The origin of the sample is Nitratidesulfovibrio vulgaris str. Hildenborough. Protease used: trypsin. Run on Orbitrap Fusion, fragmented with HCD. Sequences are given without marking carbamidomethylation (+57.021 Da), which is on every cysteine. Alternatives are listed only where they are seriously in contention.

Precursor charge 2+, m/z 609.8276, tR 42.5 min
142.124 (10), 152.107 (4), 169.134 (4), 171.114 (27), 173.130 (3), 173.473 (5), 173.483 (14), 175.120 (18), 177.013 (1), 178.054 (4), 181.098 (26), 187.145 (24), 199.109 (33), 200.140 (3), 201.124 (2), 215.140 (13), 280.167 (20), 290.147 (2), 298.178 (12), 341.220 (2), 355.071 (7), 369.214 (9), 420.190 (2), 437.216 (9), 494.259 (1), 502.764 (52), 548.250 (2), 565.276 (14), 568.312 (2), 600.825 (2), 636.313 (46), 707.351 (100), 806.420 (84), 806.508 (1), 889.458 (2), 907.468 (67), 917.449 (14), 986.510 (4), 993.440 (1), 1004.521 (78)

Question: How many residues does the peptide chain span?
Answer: 11 residues.

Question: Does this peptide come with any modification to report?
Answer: No modifications to list.

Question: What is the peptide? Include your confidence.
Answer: LTPTVAAQFDR
Confidence in the match: 0.99

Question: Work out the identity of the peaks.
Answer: y6 at 707.351, y7 at 806.420, y9 at 1004.521, y8 at 907.468, y9^2+ at 502.764, y5 at 636.313, internal TP at 199.109, internal VA at 171.114, internal TP-18 at 181.098, a2 at 187.145, internal PTV-18 at 280.167, y1 at 175.120, y4 at 565.276, b2 at 215.140, internal PTV at 298.178, y3 at 437.216, internal PTVA at 369.214, y9-18 at 986.510, internal TV-28 at 173.130, internal PTVAAQ at 568.312, y2 at 290.147, y4-17 at 548.250, internal TV at 201.124, p-18^2+ at 600.825, y8-18 at 889.458, y3-17 at 420.190

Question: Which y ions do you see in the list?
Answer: y1, y2, y3, y4, y5, y6, y7, y8 and y9.

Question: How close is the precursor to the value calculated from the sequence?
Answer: Theoretical m/z = 609.8275, thus error = +0.2 ppm.

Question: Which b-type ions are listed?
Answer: b2.